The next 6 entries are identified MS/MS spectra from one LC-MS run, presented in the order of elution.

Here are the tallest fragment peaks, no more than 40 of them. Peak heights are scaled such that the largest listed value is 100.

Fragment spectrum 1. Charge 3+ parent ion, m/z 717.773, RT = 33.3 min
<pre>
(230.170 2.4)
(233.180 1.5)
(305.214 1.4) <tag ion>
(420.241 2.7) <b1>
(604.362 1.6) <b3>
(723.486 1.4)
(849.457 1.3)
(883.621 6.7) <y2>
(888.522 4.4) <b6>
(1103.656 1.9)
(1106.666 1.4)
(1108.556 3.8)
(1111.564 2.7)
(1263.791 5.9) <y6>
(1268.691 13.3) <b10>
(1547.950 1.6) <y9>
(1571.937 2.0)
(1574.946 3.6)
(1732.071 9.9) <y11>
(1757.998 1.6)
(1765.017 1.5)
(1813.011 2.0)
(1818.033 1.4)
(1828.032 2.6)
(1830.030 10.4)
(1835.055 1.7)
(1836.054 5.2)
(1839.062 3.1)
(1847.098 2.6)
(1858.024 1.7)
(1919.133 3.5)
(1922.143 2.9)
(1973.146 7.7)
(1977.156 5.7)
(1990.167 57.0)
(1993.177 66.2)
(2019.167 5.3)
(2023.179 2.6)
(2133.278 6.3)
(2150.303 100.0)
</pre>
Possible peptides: {"(tmtpro)-DAIAGRPPADK(tmtpro)K(tmtpro)": "fairly confident, 90%"}
Mods: a TMTpro tag on the N-terminus, a TMTpro tag on K11 and a TMTpro tag on K12
Backbone bonds with an ion: 4 of 11

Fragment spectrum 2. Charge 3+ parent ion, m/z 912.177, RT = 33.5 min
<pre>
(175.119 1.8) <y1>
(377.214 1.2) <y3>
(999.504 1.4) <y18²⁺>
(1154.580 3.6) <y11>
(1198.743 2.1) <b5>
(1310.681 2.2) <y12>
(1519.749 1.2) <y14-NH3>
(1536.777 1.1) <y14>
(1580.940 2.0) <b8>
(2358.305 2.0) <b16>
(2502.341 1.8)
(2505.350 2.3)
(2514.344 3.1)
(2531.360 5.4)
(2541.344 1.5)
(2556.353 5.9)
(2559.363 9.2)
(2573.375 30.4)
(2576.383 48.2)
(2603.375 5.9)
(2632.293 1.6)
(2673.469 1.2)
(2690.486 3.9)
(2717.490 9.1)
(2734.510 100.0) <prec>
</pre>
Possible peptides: {"(tmtpro)-K(tmtpro)VQYAPERPGPQPTAETTR": "fairly confident, 90%"}
Mods: a TMTpro tag on the N-terminus and a TMTpro tag on K1
Backbone bonds with an ion: 6 of 18

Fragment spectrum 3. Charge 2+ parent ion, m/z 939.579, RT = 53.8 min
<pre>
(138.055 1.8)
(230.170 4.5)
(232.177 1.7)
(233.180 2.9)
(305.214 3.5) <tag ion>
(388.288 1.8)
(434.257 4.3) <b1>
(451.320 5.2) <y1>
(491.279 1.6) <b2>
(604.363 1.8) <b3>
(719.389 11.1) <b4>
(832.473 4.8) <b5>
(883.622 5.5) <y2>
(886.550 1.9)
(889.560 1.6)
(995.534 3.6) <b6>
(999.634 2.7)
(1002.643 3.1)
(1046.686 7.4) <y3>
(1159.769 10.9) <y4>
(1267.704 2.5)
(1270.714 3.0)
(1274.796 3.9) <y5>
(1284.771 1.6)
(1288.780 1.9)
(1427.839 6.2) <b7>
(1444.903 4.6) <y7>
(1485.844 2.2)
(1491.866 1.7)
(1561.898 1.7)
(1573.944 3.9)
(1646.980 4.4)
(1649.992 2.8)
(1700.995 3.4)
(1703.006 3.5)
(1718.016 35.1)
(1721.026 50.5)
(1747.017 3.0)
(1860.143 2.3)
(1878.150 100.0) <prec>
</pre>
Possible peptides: {"(tmtpro)-EGLDIYK(tmtpro)K(tmtpro)": "confident, 99%"}
Mods: a TMTpro tag on the N-terminus, a TMTpro tag on K7 and a TMTpro tag on K8
Backbone bonds with an ion: 7 of 7

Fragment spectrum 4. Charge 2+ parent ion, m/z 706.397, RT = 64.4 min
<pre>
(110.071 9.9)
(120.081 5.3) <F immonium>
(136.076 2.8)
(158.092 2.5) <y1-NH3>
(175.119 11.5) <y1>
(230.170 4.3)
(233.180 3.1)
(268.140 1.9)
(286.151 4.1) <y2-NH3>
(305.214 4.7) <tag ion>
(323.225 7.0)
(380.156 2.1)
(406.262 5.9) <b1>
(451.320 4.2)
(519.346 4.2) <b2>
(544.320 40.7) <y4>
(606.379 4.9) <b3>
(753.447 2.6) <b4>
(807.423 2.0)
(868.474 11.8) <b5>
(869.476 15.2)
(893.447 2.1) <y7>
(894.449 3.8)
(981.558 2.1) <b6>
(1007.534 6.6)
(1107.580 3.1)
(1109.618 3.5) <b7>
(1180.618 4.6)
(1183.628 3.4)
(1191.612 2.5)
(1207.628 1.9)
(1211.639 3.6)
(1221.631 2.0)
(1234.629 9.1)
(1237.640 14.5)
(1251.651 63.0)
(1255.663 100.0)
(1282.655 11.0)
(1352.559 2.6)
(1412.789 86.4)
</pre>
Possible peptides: {"(tmtpro)-TLSFDLQQR": "confident, 99%"}
Mods: a TMTpro tag on the N-terminus
Backbone bonds with an ion: 8 of 8

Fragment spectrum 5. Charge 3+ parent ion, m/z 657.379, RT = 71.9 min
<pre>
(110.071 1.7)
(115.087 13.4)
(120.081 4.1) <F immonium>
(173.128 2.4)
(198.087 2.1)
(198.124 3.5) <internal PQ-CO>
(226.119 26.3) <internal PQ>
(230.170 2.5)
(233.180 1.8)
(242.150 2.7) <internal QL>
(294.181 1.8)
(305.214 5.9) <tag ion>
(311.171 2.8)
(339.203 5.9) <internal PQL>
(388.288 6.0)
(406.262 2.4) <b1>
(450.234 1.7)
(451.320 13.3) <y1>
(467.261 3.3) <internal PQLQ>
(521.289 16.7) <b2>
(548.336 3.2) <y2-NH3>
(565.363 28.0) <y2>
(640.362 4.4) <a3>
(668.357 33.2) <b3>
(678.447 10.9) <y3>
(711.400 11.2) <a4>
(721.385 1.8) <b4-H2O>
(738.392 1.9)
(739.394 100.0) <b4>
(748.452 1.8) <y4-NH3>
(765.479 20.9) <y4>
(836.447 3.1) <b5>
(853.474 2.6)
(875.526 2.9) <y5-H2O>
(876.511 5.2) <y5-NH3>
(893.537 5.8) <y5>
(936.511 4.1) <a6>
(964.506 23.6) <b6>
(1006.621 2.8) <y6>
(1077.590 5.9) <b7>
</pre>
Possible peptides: {"(tmtpro)-TDFAPQLQSLNK(tmtpro)": "confident, 99%"}
Mods: a TMTpro tag on the N-terminus and a TMTpro tag on K12
Backbone bonds with an ion: 11 of 11

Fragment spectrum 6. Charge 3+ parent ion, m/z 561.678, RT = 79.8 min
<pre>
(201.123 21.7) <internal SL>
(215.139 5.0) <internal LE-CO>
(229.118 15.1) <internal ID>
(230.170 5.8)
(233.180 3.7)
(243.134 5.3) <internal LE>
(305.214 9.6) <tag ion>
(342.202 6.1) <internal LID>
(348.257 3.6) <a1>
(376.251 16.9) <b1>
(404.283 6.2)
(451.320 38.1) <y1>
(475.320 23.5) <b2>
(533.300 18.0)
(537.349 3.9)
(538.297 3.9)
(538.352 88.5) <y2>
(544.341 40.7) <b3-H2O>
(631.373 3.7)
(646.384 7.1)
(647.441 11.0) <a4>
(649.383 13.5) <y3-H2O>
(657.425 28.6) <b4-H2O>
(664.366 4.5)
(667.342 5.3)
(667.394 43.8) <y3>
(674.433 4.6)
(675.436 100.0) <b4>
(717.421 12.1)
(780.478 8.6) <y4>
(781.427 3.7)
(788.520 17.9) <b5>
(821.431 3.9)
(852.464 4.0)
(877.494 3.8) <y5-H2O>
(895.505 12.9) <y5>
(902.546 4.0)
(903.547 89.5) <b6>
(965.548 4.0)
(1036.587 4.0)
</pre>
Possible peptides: {"(tmtpro)-AVSLIDLESK(tmtpro)": "confident, 99%"}
Mods: a TMTpro tag on the N-terminus and a TMTpro tag on K10
Backbone bonds with an ion: 8 of 9
Another precursor seems to contribute: (tmtpro)-NNIALALEVTYR (3+, m/z 560.99): b2 533.300; y4 538.297; b3 646.384; y5 667.342; b4 717.421

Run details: Origin (species): Rattus norvegicus. Experimental condition: material: hippocampus; time: aged (70 weeks old at start); tmt mix: ethanol gavage and water gavage rats; fraction: 8. Proteolysis: trypsin. Note that the instrument was Q Exactive HF.